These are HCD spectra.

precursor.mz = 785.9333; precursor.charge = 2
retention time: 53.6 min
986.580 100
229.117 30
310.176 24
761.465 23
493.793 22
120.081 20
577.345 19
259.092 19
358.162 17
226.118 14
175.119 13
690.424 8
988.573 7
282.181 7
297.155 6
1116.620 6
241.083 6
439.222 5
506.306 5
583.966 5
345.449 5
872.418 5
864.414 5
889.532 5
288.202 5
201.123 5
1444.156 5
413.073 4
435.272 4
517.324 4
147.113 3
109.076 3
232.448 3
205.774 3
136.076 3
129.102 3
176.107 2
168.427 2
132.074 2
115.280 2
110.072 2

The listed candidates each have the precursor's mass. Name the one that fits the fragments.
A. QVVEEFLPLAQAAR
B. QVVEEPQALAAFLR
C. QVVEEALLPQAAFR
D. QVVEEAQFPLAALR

B (QVVEEPQALAAFLR). Ion matches (b and y): 3 for A, 10 for B, 3 for C and 4 for D.

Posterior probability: 99%
Matched peaks: 986.580 -> y9, 229.117 -> int VE, 310.176 -> b3-NH3, 761.465 -> y7, 493.793 -> y9++, 120.081 -> imm(F), 577.345 -> y5, 259.092 -> int EE, 358.162 -> int VEE, 226.118 -> int PQ, 175.119 -> y1, 690.424 -> y6, 297.155 -> int PQA, 241.083 -> int EE-H2O, 439.222 -> b4-NH3, 506.306 -> y4, 864.414 -> b8-NH3, 889.532 -> y8, 288.202 -> y2, 201.123 -> int VE-CO, 435.272 -> y3